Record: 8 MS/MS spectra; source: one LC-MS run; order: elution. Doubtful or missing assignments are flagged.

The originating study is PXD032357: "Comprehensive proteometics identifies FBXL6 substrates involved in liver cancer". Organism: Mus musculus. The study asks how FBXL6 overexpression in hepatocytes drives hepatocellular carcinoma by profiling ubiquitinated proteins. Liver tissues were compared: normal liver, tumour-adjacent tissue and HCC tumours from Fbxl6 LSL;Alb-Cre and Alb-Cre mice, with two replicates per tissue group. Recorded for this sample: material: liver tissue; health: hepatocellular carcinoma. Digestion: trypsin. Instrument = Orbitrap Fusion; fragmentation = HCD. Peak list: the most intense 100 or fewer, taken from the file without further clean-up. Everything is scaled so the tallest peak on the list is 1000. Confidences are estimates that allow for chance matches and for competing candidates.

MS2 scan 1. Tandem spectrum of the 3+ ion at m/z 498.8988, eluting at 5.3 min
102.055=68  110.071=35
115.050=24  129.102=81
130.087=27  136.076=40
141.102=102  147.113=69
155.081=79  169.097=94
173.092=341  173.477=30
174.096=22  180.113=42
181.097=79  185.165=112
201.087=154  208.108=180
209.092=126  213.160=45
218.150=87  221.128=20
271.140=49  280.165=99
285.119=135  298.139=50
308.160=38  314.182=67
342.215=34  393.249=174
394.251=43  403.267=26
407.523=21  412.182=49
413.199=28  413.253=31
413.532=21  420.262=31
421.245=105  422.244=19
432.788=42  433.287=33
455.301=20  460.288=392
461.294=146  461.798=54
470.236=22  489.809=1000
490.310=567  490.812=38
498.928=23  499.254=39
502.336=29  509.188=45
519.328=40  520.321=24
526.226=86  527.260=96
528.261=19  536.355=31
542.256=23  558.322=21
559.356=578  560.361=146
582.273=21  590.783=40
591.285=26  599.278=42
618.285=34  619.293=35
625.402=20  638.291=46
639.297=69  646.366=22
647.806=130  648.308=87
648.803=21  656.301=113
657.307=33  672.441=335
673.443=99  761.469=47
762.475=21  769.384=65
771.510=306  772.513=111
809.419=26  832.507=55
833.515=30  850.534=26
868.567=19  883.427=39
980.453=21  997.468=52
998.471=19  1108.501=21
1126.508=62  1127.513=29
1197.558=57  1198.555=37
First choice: AEPAENNLEK(gg)HE [99%]
PTMs: a diglycine remnant of ubiquitin on K10 | Chemical formula: C61H95N19O25 | Theoretical neutral mass: 1493.6746 Da | From protein: Aquaporin-9 (Aqp9, Q9JJJ3) | Observed mass: 1493.675 Da | Peptide ends: one end was not made by the enzyme | Order not fixed by the main ion series: A1-E2, H11-E12
Interpreted peaks:
ion	m/z
a2	173.092
b2	201.087
y2	285.119
y10^2	647.806
y4	656.301
y3	527.260
y10^2+i	648.308
internal PAENN	526.226
y10-NH3^2	639.297
imm E	102.055
y5	769.384
y8	1126.508
y9	1197.558
y7	997.468
b3	298.139
internal PAEN	412.182
y4-H2O	638.291
y9^2	599.278
y6	883.427
y9+i	1198.555
imm H	110.071
y4+i	657.307
y8+i	1127.513
a2+i	174.096
y8-H2O	1108.501
y7+i	998.471
y3+i	528.261

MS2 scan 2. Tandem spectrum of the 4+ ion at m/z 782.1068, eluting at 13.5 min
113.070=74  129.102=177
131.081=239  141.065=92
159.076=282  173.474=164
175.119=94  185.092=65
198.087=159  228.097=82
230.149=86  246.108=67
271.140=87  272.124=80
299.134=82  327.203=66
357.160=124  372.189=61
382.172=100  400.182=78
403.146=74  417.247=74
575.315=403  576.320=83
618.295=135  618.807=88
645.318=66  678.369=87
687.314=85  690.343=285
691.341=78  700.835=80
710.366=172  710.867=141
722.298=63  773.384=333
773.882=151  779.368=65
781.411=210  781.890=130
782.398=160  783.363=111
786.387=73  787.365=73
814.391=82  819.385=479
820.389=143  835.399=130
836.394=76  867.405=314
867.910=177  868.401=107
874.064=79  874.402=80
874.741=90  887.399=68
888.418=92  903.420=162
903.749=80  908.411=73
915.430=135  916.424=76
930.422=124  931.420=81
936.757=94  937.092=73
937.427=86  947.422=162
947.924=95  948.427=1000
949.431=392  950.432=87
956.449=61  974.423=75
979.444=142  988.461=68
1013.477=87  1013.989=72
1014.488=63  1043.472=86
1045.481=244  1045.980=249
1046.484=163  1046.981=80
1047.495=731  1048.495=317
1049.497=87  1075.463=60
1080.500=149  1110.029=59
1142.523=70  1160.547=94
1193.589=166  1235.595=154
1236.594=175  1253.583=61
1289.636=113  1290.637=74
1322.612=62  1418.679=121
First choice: ASGTTSN(deam)GETKPVC(cam)PAM(ox)EK(gg)VEEDGTLER at M+1 [90%]
PTMs: deamidation on N7, carbamidomethylation on C14, oxidation on M17 and a diglycine remnant of ubiquitin on K19 | Chemical formula: C125H206N36O53S2 | Theoretical neutral mass: 3123.3972 Da | From protein: Sodium- and chloride-dependent GABA transporter 2 (Slc6a13, P31649) | Observed mass: 3124.398 Da (M+1 peak) | Order not fixed by the main ion series: A1-S2, G3-T4, T5-S6, N7-K11, P12-V13, P15-M17, G24-T25, L26-E27
Interpreted peaks:
ion	m/z
y8	948.427
y9	1047.495
y7	819.385
y5	575.315
y8+i	949.431
y9+i	1048.495
y14^2	867.405
y6	690.343
b2	159.076
y17^2+i	1045.980
y17^2	1045.481
a2	131.081
y14^2+i	867.910
y17^2+2i	1046.484
y15^2	947.422
b3-H2O	198.087
y7+i	820.389
internal M(ox)EK(gg)V	618.295
y8-H2O	930.422
internal PVC(cam)	357.160
y11	1418.679
y10	1289.636
y15^2+i	947.924
y1	175.119
y24^3	936.757
b2-H2O	141.065
y22^3+2i	874.741
y8+2i	950.432
y17-CH4SO^2	1013.477
y9+2i	1049.497
y24^3+2i	937.427
internal TK	230.149
internal PAM(ox)EK(gg)	687.314
y5+i	576.320
internal SGT-H2O	228.097
b4-H2O	299.134
y8-H2O+i	931.420
y11-H2O^2	700.835
y17^2+3i	1046.981
y22^3+i	874.402
y22^3	874.064
y6+i	691.341
b5-H2O	400.182
internal N(deam)GET	403.146
y10+i	1290.637
y3	417.247
y24^3+i	937.092
internal SGT	246.108
internal TKP	327.203
y10^2	645.318
internal EK(gg)	372.189

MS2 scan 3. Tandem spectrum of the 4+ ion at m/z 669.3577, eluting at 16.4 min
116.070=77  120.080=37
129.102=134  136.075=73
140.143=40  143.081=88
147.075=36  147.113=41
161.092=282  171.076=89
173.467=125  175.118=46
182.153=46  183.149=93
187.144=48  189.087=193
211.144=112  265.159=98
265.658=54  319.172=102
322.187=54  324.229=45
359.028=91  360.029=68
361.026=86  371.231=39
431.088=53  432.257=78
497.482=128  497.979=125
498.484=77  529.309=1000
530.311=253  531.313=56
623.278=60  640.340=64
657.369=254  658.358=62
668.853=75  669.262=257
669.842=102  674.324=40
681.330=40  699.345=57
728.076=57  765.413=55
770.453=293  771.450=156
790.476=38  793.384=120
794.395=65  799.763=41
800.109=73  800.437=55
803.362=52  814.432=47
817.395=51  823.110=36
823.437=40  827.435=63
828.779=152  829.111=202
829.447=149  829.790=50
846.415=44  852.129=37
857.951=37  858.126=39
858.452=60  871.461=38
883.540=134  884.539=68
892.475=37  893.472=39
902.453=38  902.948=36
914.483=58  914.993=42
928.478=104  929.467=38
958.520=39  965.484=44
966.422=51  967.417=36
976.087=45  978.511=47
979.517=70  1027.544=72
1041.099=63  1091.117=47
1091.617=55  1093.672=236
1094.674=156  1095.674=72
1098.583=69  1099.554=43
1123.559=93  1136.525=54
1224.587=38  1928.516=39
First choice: TSSSETEEK(gg)KTEKPLILQPLGSR at M+2 [80%]; TSSSETEEKK(gg)TEKPLILQPLGSR at M+2 [10%]; TSSSETEEKKTEK(gg)PLILQPLGSR at M+2 [5%]
From protein: CD2-associated protein (Cd2ap, Q9JLQ0) | Observed mass: 2673.402 Da (M+2 peak)
Interpreted peaks under the best match:
ion	m/z
y5	529.309
y7	770.453
a2	161.092
y6	657.369
y5+i	530.311
y10	1093.672
y21^3+i	829.111
b2	189.087
y10+i	1094.674
y7+i	771.450
y21^3	828.779
y21^3+2i	829.447
y8	883.540
internal PL	211.144
y3	319.172
y5^2	265.159
internal PL-CO	183.149
b2-H2O	171.076
y4	432.257
parent^4	668.853
y10+2i	1095.674
y8+i	884.539
y6-NH3	640.340
y5+2i	531.313
y18^2+i	1091.617
y5^2+i	265.658
y18^2	1091.117
y1	175.118
internal PLI	324.229
y20^3	799.763
y14^2	790.476

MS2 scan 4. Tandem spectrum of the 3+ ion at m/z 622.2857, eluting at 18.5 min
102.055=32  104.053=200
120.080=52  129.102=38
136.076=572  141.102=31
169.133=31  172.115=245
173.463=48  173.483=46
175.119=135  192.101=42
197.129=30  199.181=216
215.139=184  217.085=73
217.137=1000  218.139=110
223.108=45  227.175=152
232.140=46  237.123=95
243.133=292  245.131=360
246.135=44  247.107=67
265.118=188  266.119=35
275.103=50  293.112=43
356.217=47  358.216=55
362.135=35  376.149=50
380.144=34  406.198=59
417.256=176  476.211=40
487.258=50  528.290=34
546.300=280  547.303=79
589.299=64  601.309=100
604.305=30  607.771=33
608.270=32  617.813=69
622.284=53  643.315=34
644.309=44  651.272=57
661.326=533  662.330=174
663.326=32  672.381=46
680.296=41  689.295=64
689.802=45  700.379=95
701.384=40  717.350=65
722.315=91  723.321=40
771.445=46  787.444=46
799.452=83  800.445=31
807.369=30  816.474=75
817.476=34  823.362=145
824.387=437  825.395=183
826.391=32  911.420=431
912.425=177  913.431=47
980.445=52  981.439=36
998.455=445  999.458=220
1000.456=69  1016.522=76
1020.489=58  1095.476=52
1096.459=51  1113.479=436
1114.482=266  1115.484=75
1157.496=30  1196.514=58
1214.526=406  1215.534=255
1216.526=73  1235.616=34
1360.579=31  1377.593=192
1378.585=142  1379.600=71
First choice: MLLEYTDSSYDEK(gg)R at M+1 [99%]
PTMs: a diglycine remnant of ubiquitin on K13 | Chemical formula: C79H122N20O30S | Theoretical neutral mass: 1862.8356 Da | From protein: Glutathione S-transferase Mu 1 (Gstm1, P10649) | Observed mass: 1863.835 Da (M+1 peak) | Order not fixed by the main ion series: M1-L2
Interpreted peaks:
ion	m/z
a2	217.137
imm Y	136.076
y4	661.326
y7	998.455
y5	824.387
y8	1113.479
y6	911.420
y9	1214.526
b2	245.131
internal LE	243.133
y3	546.300
y8+i	1114.482
y9+i	1215.534
y7+i	999.458
internal LL-CO	199.181
imm M	104.053
y10	1377.593
internal YT	265.118
internal LE-CO	215.139
y5+i	825.395
y6+i	912.425
y2	417.256
y4+i	662.330
internal LL	227.175
y10+i	1378.585
y1	175.119
a2+i	218.139
internal YT-CO	237.123
y3+i	547.303
y8+2i	1115.484
y10+2i	1379.600
y7+2i	1000.456
internal YT-H2O	247.107
y10^2	689.295
internal LEY	406.198
y9-H2O	1196.514
b3	358.216
y8-H2O	1095.476
y7-H2O	980.445
y8-NH3	1096.459
b4	487.258
internal EY-H2O	275.103
internal LLE	356.217
y6+2i	913.431
y10^2+i	689.802
b2+i	246.135
internal EY	293.112
y10-H2O^2	680.296
y7-H2O+i	981.439
internal YTD-H2O	362.135
internal YT+i	266.119
y3-H2O	528.290
internal YTD	380.144
y4-H2O	643.315
y9^2	607.771
y9^2+i	608.270
y5+2i	826.391
imm E	102.055
y5-NH3	807.369

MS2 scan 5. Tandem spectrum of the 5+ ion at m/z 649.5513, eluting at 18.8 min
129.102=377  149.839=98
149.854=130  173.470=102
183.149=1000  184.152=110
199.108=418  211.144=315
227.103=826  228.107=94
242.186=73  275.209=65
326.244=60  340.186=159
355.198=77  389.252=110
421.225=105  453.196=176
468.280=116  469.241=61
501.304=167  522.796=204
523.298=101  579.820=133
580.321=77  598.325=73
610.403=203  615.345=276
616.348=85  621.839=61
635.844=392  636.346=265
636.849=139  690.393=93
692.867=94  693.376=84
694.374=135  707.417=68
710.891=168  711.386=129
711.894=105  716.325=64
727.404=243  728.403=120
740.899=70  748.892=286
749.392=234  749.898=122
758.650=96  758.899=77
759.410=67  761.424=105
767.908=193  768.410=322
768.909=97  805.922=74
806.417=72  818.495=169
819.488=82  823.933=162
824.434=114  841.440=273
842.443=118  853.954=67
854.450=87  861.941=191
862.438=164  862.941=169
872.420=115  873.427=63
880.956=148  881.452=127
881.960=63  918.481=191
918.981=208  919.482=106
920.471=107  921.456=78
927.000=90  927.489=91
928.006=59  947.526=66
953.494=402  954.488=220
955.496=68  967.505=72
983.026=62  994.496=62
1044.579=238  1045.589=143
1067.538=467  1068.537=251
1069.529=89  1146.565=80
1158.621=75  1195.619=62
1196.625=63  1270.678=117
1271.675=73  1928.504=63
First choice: EIAGATPHITAAEGRLHNM(ox)IVDLDNVVK(gg)K at M+1 [30%]
Observed mass: 3242.720 Da (M+1 peak)
Interpreted peaks:
ion	m/z
y1-H2O	129.102
y12-CH4SO^2	727.404
y8	1044.579
y8^2	522.796
y8+i	1045.589
y2	389.252
b18^2	920.471
y8^2+i	523.298
b17-H2O^2	854.450
y12^2	759.410

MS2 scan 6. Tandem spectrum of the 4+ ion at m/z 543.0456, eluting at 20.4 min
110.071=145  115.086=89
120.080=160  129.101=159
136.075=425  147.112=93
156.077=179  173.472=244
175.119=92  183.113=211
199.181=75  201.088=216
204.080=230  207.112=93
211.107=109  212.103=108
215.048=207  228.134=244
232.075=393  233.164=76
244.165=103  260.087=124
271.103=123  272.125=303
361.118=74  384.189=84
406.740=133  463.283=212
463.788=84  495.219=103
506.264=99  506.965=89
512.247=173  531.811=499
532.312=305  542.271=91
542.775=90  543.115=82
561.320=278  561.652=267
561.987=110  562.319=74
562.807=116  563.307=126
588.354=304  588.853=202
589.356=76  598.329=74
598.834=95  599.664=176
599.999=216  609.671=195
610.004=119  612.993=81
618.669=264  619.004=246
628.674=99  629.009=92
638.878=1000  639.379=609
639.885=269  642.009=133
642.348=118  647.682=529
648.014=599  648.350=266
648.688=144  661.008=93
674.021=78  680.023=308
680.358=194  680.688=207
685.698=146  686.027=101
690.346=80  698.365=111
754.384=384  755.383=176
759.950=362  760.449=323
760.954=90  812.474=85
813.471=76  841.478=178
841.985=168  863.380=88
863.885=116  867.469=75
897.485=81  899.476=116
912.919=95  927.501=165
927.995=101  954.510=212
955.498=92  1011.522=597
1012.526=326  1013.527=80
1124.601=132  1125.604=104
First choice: LNSGDYK(gg)TIHLSSIRPPR at M+1 [99%]
PTMs: a diglycine remnant of ubiquitin on K7 | Chemical formula: C94H154N30O29 | Theoretical neutral mass: 2167.1498 Da | From protein: Staphylococcal nuclease domain-containing protein 1 (Snd1, Q78PY7) | Observed mass: 2168.153 Da (M+1 peak) | Order not fixed by the main ion series: S12-P17
Interpreted peaks:
ion	m/z
y11^2	638.878
y11^2+i	639.379
y16^3+i	648.014
y16^3	647.682
y9^2	531.811
imm Y	136.075
y12^2	759.950
y12^2+i	760.449
y9^2+i	532.312
y10^2	588.354
y13^3	561.320
y11^2+2i	639.885
y13^3+i	561.652
y16^3+2i	648.350
y15^3	618.669
y15^3+i	619.004
b2	228.134
y14^3+i	599.999
y8^2	463.283
y10^2+i	588.853
y13^2	841.478
y14^3	599.664
y13^2+i	841.985
y15^2	927.501
y17^3	685.698
imm H	110.071
y16^3+3i	648.688
y7^2	406.740
internal SGD	260.087
y13^3+2i	561.987
b2-NH3	211.107
y15^2+i	927.995
y17^3+i	686.027
y1	175.119
y12^2+2i	760.954
y12^3	506.965
y7	812.474
y8^2+i	463.788
y7+i	813.471
y10^2+2i	589.356
y13^3+3i	562.319

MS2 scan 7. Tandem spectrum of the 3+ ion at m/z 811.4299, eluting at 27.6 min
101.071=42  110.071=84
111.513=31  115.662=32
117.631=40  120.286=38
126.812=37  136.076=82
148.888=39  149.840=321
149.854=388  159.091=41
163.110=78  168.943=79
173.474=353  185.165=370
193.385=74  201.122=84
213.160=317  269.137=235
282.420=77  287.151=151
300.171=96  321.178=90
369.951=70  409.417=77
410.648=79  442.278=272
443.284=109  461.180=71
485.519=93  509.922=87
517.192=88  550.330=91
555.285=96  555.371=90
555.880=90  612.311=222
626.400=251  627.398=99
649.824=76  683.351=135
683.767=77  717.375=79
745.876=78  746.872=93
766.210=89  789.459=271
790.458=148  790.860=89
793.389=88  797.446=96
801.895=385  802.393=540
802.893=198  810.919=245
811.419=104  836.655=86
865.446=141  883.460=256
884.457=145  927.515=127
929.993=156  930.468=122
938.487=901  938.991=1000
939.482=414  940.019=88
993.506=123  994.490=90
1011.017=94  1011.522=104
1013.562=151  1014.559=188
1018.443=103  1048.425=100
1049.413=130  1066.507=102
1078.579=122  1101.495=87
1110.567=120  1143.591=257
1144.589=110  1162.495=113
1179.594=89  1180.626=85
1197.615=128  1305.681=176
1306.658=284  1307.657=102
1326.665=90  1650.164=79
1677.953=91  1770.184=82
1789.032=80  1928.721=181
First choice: LVAQGSPPLK(gg)EWQSLAGPHSSK at M+1 [90%]
PTMs: a diglycine remnant of ubiquitin on K10 | Chemical formula: C108H171N31O33 | Theoretical neutral mass: 2430.2656 Da | From protein: Peroxisomal bifunctional enzyme (Ehhadh, Q9DBM2) | Observed mass: 2431.268 Da (M+1 peak) | Order not fixed by the main ion series: L1-V2, A3-S6, P7-K10, W12-Q13, S14-L15, P18-H19, S20-K22
Interpreted peaks:
ion	m/z
y16^2+i	938.991
y16^2	938.487
a2	185.165
b2	213.160
y9	883.460
y5-H2O^2	269.137
y6	612.311
b17-H2O^2	929.993
y9+i	884.457
y9-H2O	865.446
y7	683.351
y11	1197.615
y10-H2O	993.506
b17-NH3^2	930.468
y5	555.285
y3	321.178
y10-NH3	994.490
y12	1326.665
y11-H2O	1179.594
imm H	110.071
imm Q	101.071
imm W	159.091

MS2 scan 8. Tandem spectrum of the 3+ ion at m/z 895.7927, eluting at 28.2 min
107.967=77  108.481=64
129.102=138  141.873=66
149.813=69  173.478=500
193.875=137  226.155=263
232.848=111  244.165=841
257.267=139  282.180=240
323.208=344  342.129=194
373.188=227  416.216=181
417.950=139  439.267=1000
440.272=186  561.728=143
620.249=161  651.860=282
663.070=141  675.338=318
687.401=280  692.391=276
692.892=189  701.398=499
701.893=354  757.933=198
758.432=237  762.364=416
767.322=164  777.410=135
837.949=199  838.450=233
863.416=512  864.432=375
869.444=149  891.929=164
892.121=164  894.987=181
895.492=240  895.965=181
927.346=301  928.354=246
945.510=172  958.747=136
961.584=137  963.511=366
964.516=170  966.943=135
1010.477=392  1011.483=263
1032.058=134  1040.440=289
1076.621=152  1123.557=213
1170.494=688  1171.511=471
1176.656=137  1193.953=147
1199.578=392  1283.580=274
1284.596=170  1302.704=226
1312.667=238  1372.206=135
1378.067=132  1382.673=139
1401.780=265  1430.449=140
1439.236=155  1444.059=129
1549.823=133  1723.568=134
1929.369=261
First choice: K(gg)PVPPKPEDLSVIC(cam)FTSGTTGDPK at M+1 [90%]
PTMs: a diglycine remnant of ubiquitin on K1 and carbamidomethylation on C14 | Chemical formula: C118H190N30O39S | Theoretical neutral mass: 2683.3527 Da | From protein: Long-chain-fatty-acid--CoA ligase 5 (Acsl5, Q8JZR0) | Observed mass: 2684.356 Da (M+1 peak) | Order not fixed by the main ion series: K1-V3, P4-S11, G18-T20, G21-D22, P23-K24
Interpreted peaks:
ion	m/z
b3	439.267
y2	244.165
y11	1170.494
y9	863.416
b12^2	701.398
y8	762.364
y10	1010.477
b12^2+i	701.893
internal PPK	323.208
y7	675.338
b11^2	651.860
b12-H2O^2	692.391
y12	1283.580
b12	1401.780
y2-H2O	226.155
y10+i	1011.483
b13^2+i	758.432
b14^2+i	838.450
internal VIC(cam)	373.188
b11	1302.704
y21^2	1123.557
b14^2	837.949
b13^2	757.933
internal PED	342.129
b12-H2O^2+i	692.892
b3+i	440.272
y4	416.216
y13	1382.673
y1-H2O	129.102